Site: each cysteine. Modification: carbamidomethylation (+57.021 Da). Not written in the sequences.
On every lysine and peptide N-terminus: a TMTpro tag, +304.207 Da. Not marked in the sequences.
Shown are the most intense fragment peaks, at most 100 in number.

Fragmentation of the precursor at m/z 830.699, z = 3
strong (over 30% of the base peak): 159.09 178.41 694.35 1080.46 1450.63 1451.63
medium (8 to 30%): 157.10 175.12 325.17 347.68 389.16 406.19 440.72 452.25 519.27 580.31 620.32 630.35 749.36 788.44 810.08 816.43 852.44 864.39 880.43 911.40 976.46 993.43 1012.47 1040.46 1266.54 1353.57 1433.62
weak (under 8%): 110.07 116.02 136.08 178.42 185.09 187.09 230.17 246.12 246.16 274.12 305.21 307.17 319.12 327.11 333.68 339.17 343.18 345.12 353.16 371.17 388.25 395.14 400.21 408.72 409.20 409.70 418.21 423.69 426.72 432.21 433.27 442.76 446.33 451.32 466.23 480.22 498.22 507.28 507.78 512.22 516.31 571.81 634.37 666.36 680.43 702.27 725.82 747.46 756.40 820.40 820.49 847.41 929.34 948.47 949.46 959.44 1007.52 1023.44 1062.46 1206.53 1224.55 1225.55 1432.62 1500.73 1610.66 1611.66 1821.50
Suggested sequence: M(ox)QNWCPSWSEDETLCAR (high)
Chemical formula: C98[13C]7H157N27[15N]2O35S3
Calculated monoisotopic mass: 2489.0735 Da
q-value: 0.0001
Assigned peaks:
internal-PS-CO: 157.10
W immonium: 159.09
y1: 175.12
internal-PS: 185.09
internal-SW-CO: 246.12
y2: 246.16
internal-SW: 274.12
tag ion: 305.21
internal-CPS-H2O: 327.11
internal-CPS: 345.12
internal-PSW-H2O: 353.16
internal-PSW: 371.17
y3-NH3: 389.16
y3: 406.19
y7-H2O^2+: 423.69
b1: 452.25
b2-CH4SO: 516.31
y4: 519.27
b2: 580.31
y5: 620.32
b3-CH4SO: 630.35
a3: 666.36
b3: 694.35
internal-PSWSED: 702.27
y12^2+: 725.82
y6: 749.36
b4-CH4SO: 816.43
a4: 852.44
y7: 864.39
b4: 880.43
b5-CH4SO: 976.46
y8: 993.43
a5: 1012.47
b5-NH3: 1023.44
b5: 1040.46
y9-H2O: 1062.46
y9: 1080.46
b7-H2O: 1206.53
b7: 1224.55
b7 iso1: 1225.55
y10: 1266.54
y11: 1353.57
y12-H2O: 1432.62
y12-H2O iso1: 1433.62
y12: 1450.63
y12 iso1: 1451.63
y13: 1610.66
y13 iso1: 1611.66

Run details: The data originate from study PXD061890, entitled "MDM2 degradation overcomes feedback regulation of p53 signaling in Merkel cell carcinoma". Origin (species): Homo sapiens. Proteolytic enzyme: trypsin. Tandem mass spectra were obtained on Orbitrap Fusion Lumos by means of HCD fragmentation.